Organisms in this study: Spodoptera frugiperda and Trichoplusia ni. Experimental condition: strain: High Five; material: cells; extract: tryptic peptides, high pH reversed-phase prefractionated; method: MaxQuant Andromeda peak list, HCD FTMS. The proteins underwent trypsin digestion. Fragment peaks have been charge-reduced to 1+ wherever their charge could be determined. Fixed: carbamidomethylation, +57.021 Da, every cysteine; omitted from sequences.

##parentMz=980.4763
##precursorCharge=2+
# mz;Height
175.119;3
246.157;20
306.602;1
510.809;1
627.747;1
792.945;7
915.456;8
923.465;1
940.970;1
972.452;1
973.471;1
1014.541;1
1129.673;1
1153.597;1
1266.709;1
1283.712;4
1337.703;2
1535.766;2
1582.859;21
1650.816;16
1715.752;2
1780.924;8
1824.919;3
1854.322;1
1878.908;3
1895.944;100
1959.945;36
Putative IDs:
1. DM(ox)DGLEIRVPETINDAR - 0.90
Modified residues: oxidation on M2 | Intensity explained: 41% | Cleavages seen: 5 of 16 | Observed mass: 1958.938 Da
Interpreted peaks:
ion	m/z
y(1)	175.119
y(2)	246.157
y(8)	915.456
y(10)-NH3	1153.597
y(11)	1283.712
b(14)-CH4SO	1535.766
y(14)	1582.859
y(16)-CH4SO	1780.924
precursor	1959.945